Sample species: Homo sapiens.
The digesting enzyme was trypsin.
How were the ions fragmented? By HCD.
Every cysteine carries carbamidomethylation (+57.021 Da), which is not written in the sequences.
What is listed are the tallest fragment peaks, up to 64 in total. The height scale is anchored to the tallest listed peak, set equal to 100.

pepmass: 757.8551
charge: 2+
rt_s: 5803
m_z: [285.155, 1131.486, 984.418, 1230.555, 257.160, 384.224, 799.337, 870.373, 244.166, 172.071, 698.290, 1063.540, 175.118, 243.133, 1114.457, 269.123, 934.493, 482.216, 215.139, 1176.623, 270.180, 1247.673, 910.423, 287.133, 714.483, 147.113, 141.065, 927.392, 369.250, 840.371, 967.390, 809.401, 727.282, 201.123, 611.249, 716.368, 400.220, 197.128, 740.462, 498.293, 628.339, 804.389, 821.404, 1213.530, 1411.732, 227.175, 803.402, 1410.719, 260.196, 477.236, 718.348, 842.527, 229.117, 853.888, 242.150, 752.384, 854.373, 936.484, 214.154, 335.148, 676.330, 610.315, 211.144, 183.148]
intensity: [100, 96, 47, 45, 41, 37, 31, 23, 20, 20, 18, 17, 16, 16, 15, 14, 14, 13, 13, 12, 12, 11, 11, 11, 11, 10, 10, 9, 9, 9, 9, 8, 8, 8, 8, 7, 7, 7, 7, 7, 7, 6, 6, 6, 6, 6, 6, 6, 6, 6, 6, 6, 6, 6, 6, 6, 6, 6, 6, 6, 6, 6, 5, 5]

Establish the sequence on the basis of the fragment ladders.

The precursor m/z of 757.8551 at charge 2+ translates to a neutral mass of 1513.696 Da.

y ladder, read from the C-terminal end, beginning with water plus a proton (19.018):
y1 175.118: +156.100 = R
y2 335.148: +160.030 = C(+57.02)
y3 482.216: +147.068 = F
y5 698.290: +216.074 = perhaps D + T, or E + S (order unknown)
y6 799.337: +101.047 = T
y7 870.373: +71.036 = A
y8 984.418: +114.045 = N
y9 1131.486: +147.068 = F
y10 1230.555: +99.069 = V
Whole peptide (MH+) minus the last y ion: 284.15 = perhaps Q + R (order unknown)

b ladder, read from the N-terminal end, beginning with a proton (1.007):
b2 172.071: +171.064 = perhaps G + N (order unknown)
b3 285.155: +113.084 = L/I
b4 384.224: +99.069 = V
b? 716.368: +332.144 = residues not identified by this step

These steps get as far as {171.064}LVFNAT{216.074}FCR, leaving the gaps open. Leu and Ile weigh the same, so both are written L.

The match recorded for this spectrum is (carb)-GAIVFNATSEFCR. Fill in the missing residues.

171.064 = (carb)-GA (calculated 171.064)
216.074 = SE (calculated 216.075)
Calculated mass 1513.698 Da; observed 1513.696 Da.

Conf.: 99%
Peak annotations:
ion	m/z
y1	175.118
y2	335.148
y3	482.216
y5	698.290
y6	799.337
y7	870.373
y8	984.418
y9	1131.486
y10	1230.555
b2	172.071
b3	285.155
b4	384.224
b7	716.368
y8-NH3	967.390
y9-NH3	1114.457
y10-NH3	1213.530
a3	257.160
internal NAT-H2O	269.123
internal NAT	287.133